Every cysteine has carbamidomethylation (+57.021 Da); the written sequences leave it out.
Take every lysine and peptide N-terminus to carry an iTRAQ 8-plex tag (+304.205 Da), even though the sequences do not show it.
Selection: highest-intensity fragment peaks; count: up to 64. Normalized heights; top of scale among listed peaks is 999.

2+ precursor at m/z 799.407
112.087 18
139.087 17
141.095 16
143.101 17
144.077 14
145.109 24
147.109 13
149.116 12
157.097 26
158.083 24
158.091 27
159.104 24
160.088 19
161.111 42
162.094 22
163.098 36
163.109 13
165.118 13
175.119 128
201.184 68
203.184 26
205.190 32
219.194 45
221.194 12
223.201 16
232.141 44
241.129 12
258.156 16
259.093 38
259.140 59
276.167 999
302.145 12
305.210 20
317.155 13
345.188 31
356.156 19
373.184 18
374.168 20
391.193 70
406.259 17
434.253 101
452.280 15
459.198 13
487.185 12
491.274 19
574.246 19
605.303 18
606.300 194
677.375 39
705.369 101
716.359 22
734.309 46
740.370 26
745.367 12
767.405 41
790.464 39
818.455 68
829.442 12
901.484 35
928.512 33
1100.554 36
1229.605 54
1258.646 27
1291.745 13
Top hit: EGDVIM[Oxidation]LEN[Deamidated]TR
Confidence: high
Runners-up: -
Modifications: oxidation on M6 and deamidation on N9 | Elemental formula: C59[13C]7H112N17[15N]O25S | Theoretical neutral mass: 1596.7972 Da | Explained intensity: 69% | Bond coverage: 8 of 10 | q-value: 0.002 | Source protein: Phosphoglycerate kinase (PGK1, Q9M7P7) | Position in protein: 151-161 | Species: Phaeodactylum tricornutum | Neutral mass: 1596.799 Da
Fragment matches:
175.119  y(1)
276.167  y(2)
391.193  y(3)
434.253  b(1)
491.274  b(2)
606.300  b(3)
705.369  b(4)
818.455  b(5)
158.091  y(1)-NH3
258.156  y(2)-H2O
259.140  y(2)-NH3
373.184  y(3)-H2O
374.168  y(3)-NH3
716.359  y(6)-CH4SO
829.442  y(7)-CH4SO
928.512  y(8)-CH4SO
1100.554  y(10)-CH4SO
1258.646  b(9)-CH4SO
406.259  a(1)
677.375  a(4)
790.464  a(5)
767.405  p-CH4SO++
112.087  immonium R-NH3
305.210  cleaved tag

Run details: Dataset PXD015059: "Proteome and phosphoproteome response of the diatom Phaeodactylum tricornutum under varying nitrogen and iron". The analysed material came from Phaeodactylum tricornutum. The sample: material: cells. The sample was digested using trypsin. Data acquired on LTQ Orbitrap Velos.